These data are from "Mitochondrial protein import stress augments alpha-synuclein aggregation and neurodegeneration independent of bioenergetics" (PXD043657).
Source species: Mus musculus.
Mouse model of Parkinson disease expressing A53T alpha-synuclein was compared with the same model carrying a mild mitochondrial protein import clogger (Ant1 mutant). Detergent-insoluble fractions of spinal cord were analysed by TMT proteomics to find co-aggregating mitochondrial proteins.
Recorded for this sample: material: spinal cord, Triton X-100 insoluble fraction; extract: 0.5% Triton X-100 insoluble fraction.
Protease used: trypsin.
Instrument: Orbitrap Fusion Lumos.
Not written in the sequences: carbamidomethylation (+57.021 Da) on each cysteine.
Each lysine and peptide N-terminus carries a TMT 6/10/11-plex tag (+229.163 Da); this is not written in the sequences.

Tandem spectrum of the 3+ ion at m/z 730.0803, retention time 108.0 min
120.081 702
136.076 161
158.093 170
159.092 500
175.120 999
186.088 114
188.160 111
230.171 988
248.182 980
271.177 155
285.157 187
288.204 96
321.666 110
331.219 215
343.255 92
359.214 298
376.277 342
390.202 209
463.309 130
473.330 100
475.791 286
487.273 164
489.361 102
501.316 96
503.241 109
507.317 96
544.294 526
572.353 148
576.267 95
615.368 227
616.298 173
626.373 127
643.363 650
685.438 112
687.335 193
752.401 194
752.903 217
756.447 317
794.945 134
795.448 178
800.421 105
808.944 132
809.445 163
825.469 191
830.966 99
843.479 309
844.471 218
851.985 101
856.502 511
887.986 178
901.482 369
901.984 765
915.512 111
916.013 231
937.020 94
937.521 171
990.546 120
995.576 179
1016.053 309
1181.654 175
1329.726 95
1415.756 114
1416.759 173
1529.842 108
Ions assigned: y1 at 175.120; y2 at 288.204; y4 at 501.316; y5 at 572.353; y6 at 685.438; y8 at 856.502; y16++ at 915.512; b1 at 359.214; b2 at 487.273; b3 at 544.294; b4 at 643.363; b5 at 756.447; b6 at 843.479; b7 at 990.546; b11++ at 752.401; b12++ at 808.944; b14++ at 901.482; y1-NH3 at 158.093; y2-NH3 at 271.177; y9-NH3 at 995.576; y10-NH3 at 1181.654; y12-NH3 at 1415.756; b6-H2O at 825.469; a1 at 331.219; a4 at 615.368; internal QG at 186.088; internal QGV at 285.157; F immonium at 120.081; W immonium at 159.092; cleaved tag at 230.171; b11++ 13C at 752.903; b12++ 13C at 809.445; b14++ 13C at 901.984; y16++ 13C at 916.013; y12-NH3 13C at 1416.759
Assignment: EQGVLSFWRGNLANVIR, probability 99%
Mass error: +3.4 ppm; Share of listed intensity explained: 67%; Species: Mus musculus; Measured neutral mass: 2187.219 Da